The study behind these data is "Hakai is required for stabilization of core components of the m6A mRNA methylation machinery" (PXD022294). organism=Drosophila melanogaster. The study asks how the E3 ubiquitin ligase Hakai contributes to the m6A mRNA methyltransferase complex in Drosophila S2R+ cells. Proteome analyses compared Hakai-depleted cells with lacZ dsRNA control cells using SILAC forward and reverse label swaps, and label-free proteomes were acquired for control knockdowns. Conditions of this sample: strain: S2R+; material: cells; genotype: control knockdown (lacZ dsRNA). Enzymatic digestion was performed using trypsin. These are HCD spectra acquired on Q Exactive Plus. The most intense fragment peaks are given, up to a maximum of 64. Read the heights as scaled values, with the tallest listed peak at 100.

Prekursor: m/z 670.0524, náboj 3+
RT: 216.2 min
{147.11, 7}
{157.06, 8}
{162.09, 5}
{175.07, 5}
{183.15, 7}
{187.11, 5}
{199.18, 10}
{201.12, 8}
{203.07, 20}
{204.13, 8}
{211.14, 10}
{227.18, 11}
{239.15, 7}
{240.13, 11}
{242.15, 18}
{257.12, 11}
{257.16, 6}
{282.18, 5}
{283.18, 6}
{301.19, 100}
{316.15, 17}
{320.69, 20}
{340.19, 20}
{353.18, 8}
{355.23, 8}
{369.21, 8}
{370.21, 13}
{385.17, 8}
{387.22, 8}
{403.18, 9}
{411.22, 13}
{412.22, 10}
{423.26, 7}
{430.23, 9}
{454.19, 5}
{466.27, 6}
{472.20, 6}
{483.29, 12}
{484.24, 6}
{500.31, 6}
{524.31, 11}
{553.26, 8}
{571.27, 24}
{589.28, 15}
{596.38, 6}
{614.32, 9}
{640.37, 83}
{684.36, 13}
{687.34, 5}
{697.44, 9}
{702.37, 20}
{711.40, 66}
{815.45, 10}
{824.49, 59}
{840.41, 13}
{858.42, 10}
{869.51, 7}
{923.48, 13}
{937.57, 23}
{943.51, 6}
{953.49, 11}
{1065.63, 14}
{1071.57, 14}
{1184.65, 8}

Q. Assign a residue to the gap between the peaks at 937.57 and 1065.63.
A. The residue matching the gap of 128.06 is glutamine (Q), residue mass 128.06.

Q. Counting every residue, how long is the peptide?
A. Residue count: 19.

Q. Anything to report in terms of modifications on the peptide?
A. No, none.

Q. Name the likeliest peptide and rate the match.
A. SDLSSVILQQLIAPLEPGK (confidence 90%)

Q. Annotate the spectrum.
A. 147.11 -> y1; 175.07 -> a2; 183.15 -> internal PL-CO; 187.11 -> y2-NH3; 199.18 -> internal IL-CO; 201.12 -> internal LS; 203.07 -> b2; 204.13 -> y2; 211.14 -> internal PL; 227.18 -> internal IL; 242.15 -> internal LQ; 257.12 -> internal QQ; 282.18 -> internal IAP; 283.18 -> y3-H2O; 301.19 -> y3; 316.15 -> b3; 320.69 -> y6++; 340.19 -> internal PLE; 355.23 -> internal ILQ; 370.21 -> internal LQQ; 385.17 -> b4-H2O; 387.22 -> internal LSSV; 403.18 -> b4; 411.22 -> internal APLE; 412.22 -> y4-H2O; 430.23 -> y4; 472.20 -> b5-H2O; 483.29 -> internal ILQQ; 524.31 -> y10-H2O++; 571.27 -> b6-H2O; 589.28 -> b6; 640.37 -> y6; 684.36 -> b7-H2O; 702.37 -> b7; 711.40 -> y7; 815.45 -> b8; 824.49 -> y8; 937.57 -> y9; 943.51 -> b9; 1065.63 -> y10; 1071.57 -> b10; 1184.65 -> b11